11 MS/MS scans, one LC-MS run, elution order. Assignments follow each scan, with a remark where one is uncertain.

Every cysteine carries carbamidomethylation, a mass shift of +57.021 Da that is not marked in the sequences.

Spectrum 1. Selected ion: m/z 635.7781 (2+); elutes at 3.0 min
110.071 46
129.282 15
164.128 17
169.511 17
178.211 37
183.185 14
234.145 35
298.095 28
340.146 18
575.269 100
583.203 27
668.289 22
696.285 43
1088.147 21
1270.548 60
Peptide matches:
  HCNNGIPEDSK (fairly high, 90%)
Precursor error: +0.7 ppm
Measured neutral mass: 1269.542 Da
Residues whose order the peaks leave open: H1-C2, N3-G5, P7-D9, S10-K11
Identified fragments:
110.071 46 imm(H)
129.282 15 none
164.128 17 none
169.511 17 none
178.211 37 none
183.185 14 none
234.145 35 y2
298.095 28 b2
340.146 18 none
575.269 100 y5
583.203 27 b5
668.289 22 a6
696.285 43 b6
1088.147 21 none
1270.548 60 precursor

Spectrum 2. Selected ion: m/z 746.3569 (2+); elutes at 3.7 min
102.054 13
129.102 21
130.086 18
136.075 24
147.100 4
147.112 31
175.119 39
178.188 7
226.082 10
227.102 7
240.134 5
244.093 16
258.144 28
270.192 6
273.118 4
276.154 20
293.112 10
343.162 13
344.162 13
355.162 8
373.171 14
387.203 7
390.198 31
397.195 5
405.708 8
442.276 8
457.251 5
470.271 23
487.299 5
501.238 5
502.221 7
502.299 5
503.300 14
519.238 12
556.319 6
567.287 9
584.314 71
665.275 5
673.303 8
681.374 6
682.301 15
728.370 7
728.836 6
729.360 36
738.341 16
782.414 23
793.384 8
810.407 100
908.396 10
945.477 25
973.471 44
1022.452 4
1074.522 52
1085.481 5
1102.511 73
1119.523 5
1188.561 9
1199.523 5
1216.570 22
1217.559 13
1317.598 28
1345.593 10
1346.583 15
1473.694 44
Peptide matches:
  RLAENPEYENEK (high, 99%)
Precursor error: -0.6 ppm
Measured neutral mass: 1490.699 Da
Residues whose order the peaks leave open: R1-L2, A3-E4, P6-E7
Identified fragments:
102.054 13 imm(E)
129.102 21 y1-H2O
130.086 18 y1-NH3
136.075 24 imm(Y)
147.100 4 none
147.112 31 y1
175.119 39 none
178.188 7 none
226.082 10 int EN-H2O
227.102 7 int PE
240.134 5 none
244.093 16 int EN
258.144 28 y2-H2O
270.192 6 b2
273.118 4 none
276.154 20 y2
293.112 10 int EY
343.162 13 none
344.162 13 none
355.162 8 none
373.171 14 y3-NH3
387.203 7 none
390.198 31 y3
397.195 5 b7-NH3++
405.708 8 b7++
442.276 8 a4
457.251 5 none
470.271 23 b4
487.299 5 none
501.238 5 none
502.221 7 none
502.299 5 none
503.300 14 none
519.238 12 y4
556.319 6 a5
567.287 9 b5-NH3
584.314 71 b5
665.275 5 y5-NH3
673.303 8 b11++
681.374 6 none
682.301 15 y5
728.370 7 none
728.836 6 none
729.360 36 none
738.341 16 none
782.414 23 a7
793.384 8 b7-NH3
810.407 100 b7
908.396 10 y7
945.477 25 a8
973.471 44 b8
1022.452 4 none
1074.522 52 a9
1085.481 5 b9-NH3
1102.511 73 b9
1119.523 5 none
1188.561 9 none
1199.523 5 b10-NH3
1216.570 22 none
1217.559 13 none
1317.598 28 y11-H2O
1345.593 10 b11
1346.583 15 none
1473.694 44 none

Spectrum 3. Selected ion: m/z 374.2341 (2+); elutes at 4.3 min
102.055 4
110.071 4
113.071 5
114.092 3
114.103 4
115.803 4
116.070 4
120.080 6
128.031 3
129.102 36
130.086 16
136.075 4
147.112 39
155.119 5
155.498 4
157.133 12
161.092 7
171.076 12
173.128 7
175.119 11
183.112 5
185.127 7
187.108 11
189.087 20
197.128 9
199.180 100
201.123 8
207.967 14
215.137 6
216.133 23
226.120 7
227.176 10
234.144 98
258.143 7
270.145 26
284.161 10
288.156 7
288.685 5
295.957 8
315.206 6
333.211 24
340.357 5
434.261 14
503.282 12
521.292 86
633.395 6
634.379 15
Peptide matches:
  LISTVSK (fairly high, 95%)
Precursor error: -0.2 ppm
Measured neutral mass: 746.454 Da
Residues whose order the peaks leave open: none
Identified fragments:
102.055 4 none
110.071 4 none
113.071 5 none
114.092 3 none
114.103 4 none
115.803 4 none
116.070 4 none
120.080 6 none
128.031 3 none
129.102 36 y1-H2O
130.086 16 y1-NH3
136.075 4 none
147.112 39 y1
155.119 5 none
155.498 4 none
157.133 12 none
161.092 7 int ST-CO
171.076 12 int ST-H2O
173.128 7 int IS-CO
175.119 11 none
183.112 5 int IS-H2O
185.127 7 none
187.108 11 int VS
189.087 20 int ST
197.128 9 none
199.180 100 a2
201.123 8 int IS
207.967 14 none
215.137 6 none
216.133 23 y2-H2O
226.120 7 none
227.176 10 b2
234.144 98 y2
258.143 7 none
270.145 26 int STV-H2O
284.161 10 none
288.156 7 int STV
288.685 5 none
295.957 8 none
315.206 6 y3-H2O
333.211 24 y3
340.357 5 none
434.261 14 y4
503.282 12 y5-H2O
521.292 86 y5
633.395 6 none
634.379 15 y6

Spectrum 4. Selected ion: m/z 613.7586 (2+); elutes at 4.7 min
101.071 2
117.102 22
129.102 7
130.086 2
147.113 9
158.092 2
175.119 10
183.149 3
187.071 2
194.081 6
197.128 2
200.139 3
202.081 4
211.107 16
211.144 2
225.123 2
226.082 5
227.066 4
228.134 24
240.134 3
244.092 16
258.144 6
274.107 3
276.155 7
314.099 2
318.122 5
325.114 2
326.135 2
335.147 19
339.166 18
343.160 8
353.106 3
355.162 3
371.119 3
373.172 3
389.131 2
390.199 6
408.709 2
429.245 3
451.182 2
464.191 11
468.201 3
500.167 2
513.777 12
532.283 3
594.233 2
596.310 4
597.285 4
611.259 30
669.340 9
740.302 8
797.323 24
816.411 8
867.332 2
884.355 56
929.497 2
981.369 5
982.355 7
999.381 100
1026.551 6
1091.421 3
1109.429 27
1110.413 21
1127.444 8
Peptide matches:
  VQDSGEFECR (high, 99%)
Precursor error: -0.6 ppm
Measured neutral mass: 1225.503 Da
Residues whose order the peaks leave open: none
Identified fragments:
101.071 2 imm(Q)
117.102 22 none
129.102 7 none
130.086 2 none
147.113 9 none
158.092 2 y1-NH3
175.119 10 y1
183.149 3 none
187.071 2 int GE
194.081 6 none
197.128 2 none
200.139 3 a2
202.081 4 none
211.107 16 b2-NH3
211.144 2 none
225.123 2 none
226.082 5 none
227.066 4 none
228.134 24 b2
240.134 3 none
244.092 16 int QD
258.144 6 none
274.107 3 none
276.155 7 none
314.099 2 none
318.122 5 y2-NH3
325.114 2 none
326.135 2 b3-NH3
335.147 19 y2
339.166 18 none
343.160 8 b3
353.106 3 none
355.162 3 none
371.119 3 none
373.172 3 none
389.131 2 int DSGE
390.199 6 none
408.709 2 none
429.245 3 none
451.182 2 none
464.191 11 y3
468.201 3 none
500.167 2 none
513.777 12 none
532.283 3 none
594.233 2 y4-NH3
596.310 4 none
597.285 4 none
611.259 30 y4
669.340 9 none
740.302 8 y5
797.323 24 y6
816.411 8 none
867.332 2 y7-NH3
884.355 56 y7
929.497 2 none
981.369 5 y8-H2O
982.355 7 y8-NH3
999.381 100 y8
1026.551 6 none
1091.421 3 none
1109.429 27 y9-H2O
1110.413 21 y9-NH3
1127.444 8 y9

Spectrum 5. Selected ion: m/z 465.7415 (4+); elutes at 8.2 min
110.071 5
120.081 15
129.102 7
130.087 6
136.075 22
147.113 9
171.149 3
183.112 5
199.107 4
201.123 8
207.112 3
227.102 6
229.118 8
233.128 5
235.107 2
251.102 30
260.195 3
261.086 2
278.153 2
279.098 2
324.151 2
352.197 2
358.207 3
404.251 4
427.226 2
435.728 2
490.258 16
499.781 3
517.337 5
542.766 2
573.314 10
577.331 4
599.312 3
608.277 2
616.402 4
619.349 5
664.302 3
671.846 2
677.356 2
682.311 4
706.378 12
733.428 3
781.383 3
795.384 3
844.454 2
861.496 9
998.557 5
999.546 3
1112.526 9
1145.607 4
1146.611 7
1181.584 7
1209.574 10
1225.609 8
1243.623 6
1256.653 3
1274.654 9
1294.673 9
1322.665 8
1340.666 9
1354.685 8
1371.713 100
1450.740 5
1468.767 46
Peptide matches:
  IDYPPEFHQRPGYLK (high, 99%)
Precursor error: +0.1 ppm
Measured neutral mass: 1858.937 Da
Residues whose order the peaks leave open: I1-D2, P11-Y13
Identified fragments:
110.071 5 imm(H)
120.081 15 imm(F)
129.102 7 y1-H2O
130.087 6 y1-NH3
136.075 22 imm(Y)
147.113 9 y1
171.149 3 none
183.112 5 none
199.107 4 int PE-CO
201.123 8 a2
207.112 3 none
227.102 6 int PE
229.118 8 b2
233.128 5 none
235.107 2 none
251.102 30 int DY-CO
260.195 3 y2
261.086 2 none
278.153 2 none
279.098 2 int DY
324.151 2 none
352.197 2 none
358.207 3 none
404.251 4 none
427.226 2 none
435.728 2 none
490.258 16 y12+++
499.781 3 y8++
517.337 5 none
542.766 2 none
573.314 10 y9++
577.331 4 y5
599.312 3 none
608.277 2 none
616.402 4 none
619.349 5 none
664.302 3 none
671.846 2 none
677.356 2 y11-H2O++
682.311 4 none
706.378 12 none
733.428 3 y6
781.383 3 none
795.384 3 int PEFHQR
844.454 2 y7-NH3
861.496 9 y7
998.557 5 y8
999.546 3 none
1112.526 9 none
1145.607 4 y9
1146.611 7 none
1181.584 7 none
1209.574 10 none
1225.609 8 none
1243.623 6 none
1256.653 3 y10-H2O
1274.654 9 y10
1294.673 9 none
1322.665 8 none
1340.666 9 none
1354.685 8 y11-NH3
1371.713 100 y11
1450.740 5 y12-H2O
1468.767 46 y12

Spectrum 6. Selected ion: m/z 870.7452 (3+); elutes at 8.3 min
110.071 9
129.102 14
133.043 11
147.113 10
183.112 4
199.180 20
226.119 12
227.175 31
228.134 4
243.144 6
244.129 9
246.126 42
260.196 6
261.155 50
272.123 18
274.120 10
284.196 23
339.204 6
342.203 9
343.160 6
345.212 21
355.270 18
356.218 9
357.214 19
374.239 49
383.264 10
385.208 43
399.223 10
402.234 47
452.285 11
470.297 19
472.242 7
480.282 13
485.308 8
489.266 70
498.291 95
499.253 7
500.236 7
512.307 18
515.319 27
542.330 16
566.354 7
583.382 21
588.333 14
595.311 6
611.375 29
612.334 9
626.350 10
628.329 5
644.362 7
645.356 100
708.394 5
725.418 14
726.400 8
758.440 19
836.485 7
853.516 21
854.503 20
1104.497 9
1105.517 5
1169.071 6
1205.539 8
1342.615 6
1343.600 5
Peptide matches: no reliable match
Measured neutral mass: 2609.214 Da

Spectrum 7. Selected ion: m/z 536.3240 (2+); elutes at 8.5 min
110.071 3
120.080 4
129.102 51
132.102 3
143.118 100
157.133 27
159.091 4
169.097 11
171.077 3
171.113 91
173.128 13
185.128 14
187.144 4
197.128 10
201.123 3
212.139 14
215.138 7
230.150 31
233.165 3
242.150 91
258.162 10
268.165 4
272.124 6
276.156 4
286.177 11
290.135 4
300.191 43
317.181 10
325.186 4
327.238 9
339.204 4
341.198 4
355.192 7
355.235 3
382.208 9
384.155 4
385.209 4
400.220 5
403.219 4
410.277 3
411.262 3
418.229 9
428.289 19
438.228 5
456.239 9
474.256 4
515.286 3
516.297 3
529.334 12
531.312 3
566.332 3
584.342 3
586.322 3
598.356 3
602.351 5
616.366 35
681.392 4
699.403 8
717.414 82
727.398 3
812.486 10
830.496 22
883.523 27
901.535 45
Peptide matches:
  AVALTSTKPAL (high, 99%)
Precursor error: -0.1 ppm
Measured neutral mass: 1070.633 Da
Residues whose order the peaks leave open: A1-V2, P9-A10
Identified fragments:
110.071 3 none
120.080 4 none
129.102 51 none
132.102 3 y1
143.118 100 a2
157.133 27 none
159.091 4 none
169.097 11 int PA
171.077 3 none
171.113 91 b2
173.128 13 none
185.128 14 y2-H2O
187.144 4 int LT-CO
197.128 10 int LT-H2O
201.123 3 none
212.139 14 int TK-H2O
215.138 7 int LT
230.150 31 int TK
233.165 3 none
242.150 91 b3
258.162 10 none
268.165 4 int ALT-H2O
272.124 6 int TST-H2O
276.156 4 none
286.177 11 int ALT
290.135 4 int TST
300.191 43 y3
317.181 10 int STK
325.186 4 none
327.238 9 a4
339.204 4 none
341.198 4 none
355.192 7 none
355.235 3 b4
382.208 9 none
384.155 4 none
385.209 4 none
400.220 5 none
403.219 4 int LTST
410.277 3 y4-H2O
411.262 3 y4-NH3
418.229 9 int TSTK
428.289 19 y4
438.228 5 none
456.239 9 none
474.256 4 none
515.286 3 none
516.297 3 none
529.334 12 y5
531.312 3 none
566.332 3 none
584.342 3 none
586.322 3 none
598.356 3 y6-H2O
602.351 5 none
616.366 35 y6
681.392 4 none
699.403 8 y7-H2O
717.414 82 y7
727.398 3 none
812.486 10 y8-H2O
830.496 22 y8
883.523 27 y9-H2O
901.535 45 y9

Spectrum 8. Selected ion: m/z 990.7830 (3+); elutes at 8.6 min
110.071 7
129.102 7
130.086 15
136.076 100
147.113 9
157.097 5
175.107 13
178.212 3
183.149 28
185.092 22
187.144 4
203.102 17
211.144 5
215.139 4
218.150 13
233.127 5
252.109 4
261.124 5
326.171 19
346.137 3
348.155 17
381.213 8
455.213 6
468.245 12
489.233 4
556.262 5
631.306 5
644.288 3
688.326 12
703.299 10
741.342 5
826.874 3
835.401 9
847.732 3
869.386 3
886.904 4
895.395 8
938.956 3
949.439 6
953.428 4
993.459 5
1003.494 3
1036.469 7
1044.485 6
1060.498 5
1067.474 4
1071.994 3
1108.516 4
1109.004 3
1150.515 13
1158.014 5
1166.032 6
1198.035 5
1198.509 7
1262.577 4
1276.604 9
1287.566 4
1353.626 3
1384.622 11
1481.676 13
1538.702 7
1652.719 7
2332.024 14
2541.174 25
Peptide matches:
  TTYPIDETM(+15.99)IHNGPPHNSNFGYSYAK (high, 99%)
Precursor error: -0.6 ppm
Measured neutral mass: 2969.327 Da
Residues whose order the peaks leave open: Y3-I5, D6-I10
Identified fragments:
110.071 7 imm(H)
129.102 7 y1-H2O
130.086 15 y1-NH3
136.076 100 imm(Y)
147.113 9 y1
157.097 5 none
175.107 13 a2
178.212 3 none
183.149 28 int PI-CO
185.092 22 b2-H2O
187.144 4 none
203.102 17 b2
211.144 5 int PI
215.139 4 none
218.150 13 y2
233.127 5 int YP-CO
252.109 4 int HN
261.124 5 int YP
326.171 19 int PID
346.137 3 none
348.155 17 b3-H2O
381.213 8 y3
455.213 6 int PIDE
468.245 12 y4
489.233 4 int YPID
556.262 5 int PIDET
631.306 5 y5
644.288 3 y11++
688.326 12 y6
703.299 10 int PIDETM(+15.99)
741.342 5 y13++
826.874 3 y15++
835.401 9 y7
847.732 3 none
869.386 3 none
886.904 4 none
895.395 8 y16++
938.956 3 none
949.439 6 y8
953.428 4 none
993.459 5 none
1003.494 3 none
1036.469 7 y9
1044.485 6 none
1060.498 5 none
1067.474 4 y19-NH3++
1071.994 3 none
1108.516 4 none
1109.004 3 none
1150.515 13 y10
1158.014 5 none
1166.032 6 none
1198.035 5 y21++
1198.509 7 none
1262.577 4 none
1276.604 9 none
1287.566 4 y11
1353.626 3 none
1384.622 11 y12
1481.676 13 y13
1538.702 7 y14
1652.719 7 none
2332.024 14 none
2541.174 25 y23-CH4SO

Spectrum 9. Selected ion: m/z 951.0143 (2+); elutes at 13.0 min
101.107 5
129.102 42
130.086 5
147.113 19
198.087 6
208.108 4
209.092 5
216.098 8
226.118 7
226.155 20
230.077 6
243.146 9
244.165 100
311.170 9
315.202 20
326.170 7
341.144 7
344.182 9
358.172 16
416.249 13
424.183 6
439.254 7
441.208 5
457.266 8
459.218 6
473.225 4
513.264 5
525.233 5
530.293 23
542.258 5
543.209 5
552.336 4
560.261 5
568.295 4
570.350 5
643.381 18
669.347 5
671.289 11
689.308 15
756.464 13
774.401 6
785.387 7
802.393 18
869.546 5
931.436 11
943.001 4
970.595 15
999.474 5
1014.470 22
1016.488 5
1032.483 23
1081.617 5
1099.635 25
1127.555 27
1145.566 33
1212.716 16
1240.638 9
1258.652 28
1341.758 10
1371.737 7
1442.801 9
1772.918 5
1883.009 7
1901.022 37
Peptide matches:
  KNDTTEIETLLLNTAPK (high, 99%)
Precursor error: -0.7 ppm
Measured neutral mass: 1900.014 Da
Residues whose order the peaks leave open: none
Identified fragments:
101.107 5 a1
129.102 42 y1-H2O
130.086 5 y1-NH3
147.113 19 y1
198.087 6 int NT-H2O
208.108 4 none
209.092 5 none
216.098 8 int NT
226.118 7 b2-NH3
226.155 20 y2-H2O
230.077 6 int ND
243.146 9 b2
244.165 100 y2
311.170 9 none
315.202 20 y3
326.170 7 int TEI-H2O
341.144 7 b3-NH3
344.182 9 int TEI
358.172 16 b3
416.249 13 y4
424.183 6 none
439.254 7 none
441.208 5 b4-H2O
457.266 8 int IETL
459.218 6 b4
473.225 4 int TEIE
513.264 5 y5-NH3
525.233 5 none
530.293 23 y5
542.258 5 b5-H2O
543.209 5 none
552.336 4 none
560.261 5 b5
568.295 4 none
570.350 5 none
643.381 18 y6
669.347 5 none
671.289 11 none
689.308 15 b6
756.464 13 y7
774.401 6 a7
785.387 7 none
802.393 18 b7
869.546 5 y8
931.436 11 b8
943.001 4 none
970.595 15 y9
999.474 5 none
1014.470 22 b9-H2O
1016.488 5 none
1032.483 23 b9
1081.617 5 y10-H2O
1099.635 25 y10
1127.555 27 b10-H2O
1145.566 33 b10
1212.716 16 y11
1240.638 9 b11-H2O
1258.652 28 b11
1341.758 10 y12
1371.737 7 b12
1442.801 9 y13
1772.918 5 y16
1883.009 7 none
1901.022 37 precursor

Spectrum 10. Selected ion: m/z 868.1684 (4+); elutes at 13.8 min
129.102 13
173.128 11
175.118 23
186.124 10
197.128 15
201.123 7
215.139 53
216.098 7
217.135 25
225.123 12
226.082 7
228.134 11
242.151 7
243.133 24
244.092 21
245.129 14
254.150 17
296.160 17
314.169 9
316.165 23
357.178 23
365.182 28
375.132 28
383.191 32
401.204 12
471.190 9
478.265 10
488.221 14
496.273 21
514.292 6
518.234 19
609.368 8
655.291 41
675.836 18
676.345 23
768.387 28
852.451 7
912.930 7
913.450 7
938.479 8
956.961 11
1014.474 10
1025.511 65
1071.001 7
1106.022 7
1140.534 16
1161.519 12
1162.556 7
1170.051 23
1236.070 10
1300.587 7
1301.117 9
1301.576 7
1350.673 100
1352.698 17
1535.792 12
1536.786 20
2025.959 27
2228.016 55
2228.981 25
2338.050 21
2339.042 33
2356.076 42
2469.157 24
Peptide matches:
  EIASILNEMIQSDNSSSDGKPLDSGLLHNNDR (high, 99%)
Precursor error: +0.5 ppm
Measured neutral mass: 3468.644 Da
Residues whose order the peaks leave open: E1-I2, L6-E8, N14-S15, S16-D18, G19-K20, P21-L22, G25-L26, N29-D31
Identified fragments:
129.102 13 none
173.128 11 int SI-CO
175.118 23 y1
186.124 10 int GK
197.128 15 none
201.123 7 int SI
215.139 53 a2
216.098 7 int QS
217.135 25 int MI-CO
225.123 12 b2-H2O
226.082 7 int NE-H2O
228.134 11 int LN
242.151 7 int IQ
243.133 24 b2
244.092 21 int NE
245.129 14 int MI
254.150 17 none
296.160 17 b3-H2O
314.169 9 b3
316.165 23 none
357.178 23 int LNE
365.182 28 none
375.132 28 int NEM
383.191 32 b4-H2O
401.204 12 b4
471.190 9 none
478.265 10 none
488.221 14 none
496.273 21 b5-H2O
514.292 6 b5
518.234 19 y4
609.368 8 b6-H2O
655.291 41 y5
675.836 18 y12++
676.345 23 none
768.387 28 y6
852.451 7 b8-H2O
912.930 7 y17++
913.450 7 none
938.479 8 y8
956.961 11 none
1014.474 10 none
1025.511 65 y9
1071.001 7 y20++
1106.022 7 none
1140.534 16 y10
1161.519 12 none
1162.556 7 none
1170.051 23 none
1236.070 10 none
1300.587 7 y24++
1301.117 9 none
1301.576 7 none
1350.673 100 y12
1352.698 17 none
1535.792 12 y14
1536.786 20 y14 isotope
2025.959 27 y19
2228.016 55 y21
2228.981 25 none
2338.050 21 y22-H2O
2339.042 33 y22-NH3
2356.076 42 y22
2469.157 24 y23

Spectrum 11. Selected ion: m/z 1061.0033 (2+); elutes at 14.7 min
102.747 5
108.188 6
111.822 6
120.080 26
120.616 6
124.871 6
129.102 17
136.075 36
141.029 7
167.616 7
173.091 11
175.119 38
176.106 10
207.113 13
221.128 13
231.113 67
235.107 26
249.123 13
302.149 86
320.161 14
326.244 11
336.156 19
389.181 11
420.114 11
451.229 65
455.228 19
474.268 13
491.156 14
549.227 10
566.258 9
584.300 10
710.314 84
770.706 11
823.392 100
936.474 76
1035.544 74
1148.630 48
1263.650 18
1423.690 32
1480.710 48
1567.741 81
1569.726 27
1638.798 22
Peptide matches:
  FTAYASGCDIVILGSDFER (high, 99%)
Precursor error: +1.7 ppm
Measured neutral mass: 2119.992 Da
Residues whose order the peaks leave open: F1-T2, G14-S15, F17-E18
Identified fragments:
102.747 5 none
108.188 6 none
111.822 6 none
120.080 26 imm(F)
120.616 6 none
124.871 6 none
129.102 17 none
136.075 36 imm(Y)
141.029 7 none
167.616 7 none
173.091 11 int TA
175.119 38 y1
176.106 10 none
207.113 13 int AY-CO
221.128 13 a2
231.113 67 b2-H2O
235.107 26 int AY
249.123 13 b2
302.149 86 b3-H2O
320.161 14 b3
326.244 11 int IVI
336.156 19 int TAY
389.181 11 none
420.114 11 none
451.229 65 y3
455.228 19 none
474.268 13 none
491.156 14 none
549.227 10 y4-NH3
566.258 9 y4
584.300 10 none
710.314 84 y6
770.706 11 none
823.392 100 y7
936.474 76 y8
1035.544 74 y9
1148.630 48 y10
1263.650 18 y11
1423.690 32 y12
1480.710 48 y13
1567.741 81 y14
1569.726 27 none
1638.798 22 y15

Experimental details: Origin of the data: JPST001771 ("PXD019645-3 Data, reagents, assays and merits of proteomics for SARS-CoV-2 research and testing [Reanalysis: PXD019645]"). Cell lysates digested, peptides fractionated into many fractions (possibly stable isotope labelled), analysed by LC-MS/MS on an Orbitrap Fusion Lumos; reanalysed with MaxQuant. Sample details: material: cells. Peptides were produced with trypsin as the protease. Mass spectrometer used: Orbitrap Fusion Lumos.